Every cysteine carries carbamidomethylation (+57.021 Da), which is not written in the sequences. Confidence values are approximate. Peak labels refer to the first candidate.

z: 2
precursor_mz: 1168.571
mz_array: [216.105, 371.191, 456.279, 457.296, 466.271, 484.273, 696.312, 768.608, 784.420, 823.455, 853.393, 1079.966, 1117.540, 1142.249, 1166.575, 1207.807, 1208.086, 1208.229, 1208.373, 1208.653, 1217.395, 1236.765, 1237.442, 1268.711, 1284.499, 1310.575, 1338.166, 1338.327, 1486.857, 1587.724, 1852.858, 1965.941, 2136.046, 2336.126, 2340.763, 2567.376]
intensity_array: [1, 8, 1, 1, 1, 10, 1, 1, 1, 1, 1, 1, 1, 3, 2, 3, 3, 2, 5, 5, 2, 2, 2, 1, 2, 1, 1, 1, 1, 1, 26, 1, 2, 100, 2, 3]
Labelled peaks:
1852.858  y15
1965.941  y16 +I
2136.046  y18 +LG
371.191  b4
484.273  b5 +I
823.455  b8 +PLE
456.279  a5
2336.126  prec
Sequence: AELGIPLEEVDLNEM[Oxidation]DYLTR
Estimated probability: 0.90
Formula: C101H162N24O37S
Theoretical neutral mass: 2335.1253 Da
Explained intensity: 73%
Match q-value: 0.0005
Organism: Mus musculus
Precursor neutral mass: 2335.127 Da

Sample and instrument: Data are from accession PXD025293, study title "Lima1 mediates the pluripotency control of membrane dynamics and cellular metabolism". Sampled organism(s): Mus musculus. The sample: treatment: proximity-dependent biotinylation of Lima1 interactors; extract: anti-biotin antibody enrichment of biotinylated peptides. The digest was prepared with trypsin. Instrument used: timsTOF Pro. The peak lists were processed by MaxQuant, which moves fragments of known charge to their 1+ m/z.